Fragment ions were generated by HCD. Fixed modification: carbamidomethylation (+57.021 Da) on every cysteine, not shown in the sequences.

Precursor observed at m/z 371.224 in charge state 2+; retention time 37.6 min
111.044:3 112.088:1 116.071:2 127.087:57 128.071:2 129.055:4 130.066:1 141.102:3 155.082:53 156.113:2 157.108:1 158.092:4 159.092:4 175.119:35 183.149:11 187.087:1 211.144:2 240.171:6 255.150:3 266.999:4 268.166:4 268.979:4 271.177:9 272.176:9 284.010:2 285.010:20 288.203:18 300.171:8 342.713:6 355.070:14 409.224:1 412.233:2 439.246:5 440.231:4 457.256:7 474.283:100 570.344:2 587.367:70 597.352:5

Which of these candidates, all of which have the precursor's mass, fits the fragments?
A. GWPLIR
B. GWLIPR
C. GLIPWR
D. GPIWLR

D
Matches (b and y ions) = 3 for A, 3 for B, 2 for C and 7 for D.

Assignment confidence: high
Interpreted peaks: 474.283 -> y3+, 587.367 -> y4+, 127.087 -> a2+, 155.082 -> b2+, 175.119 -> y1+, 288.203 -> y2+, 183.149 -> int. PI-CO, 272.176 -> int. IW-CO, 271.177 -> y2-NH3+, 300.171 -> int. IW, 457.256 -> y3-NH3+, 240.171 -> a3+, 342.713 -> y5++, 159.092 -> Imm-W, 268.166 -> b3+, 158.092 -> y1-NH3+, 211.144 -> int. PI, 570.344 -> y4-NH3+, 157.108 -> y1-H2O+, 112.088 -> Imm-R-NH3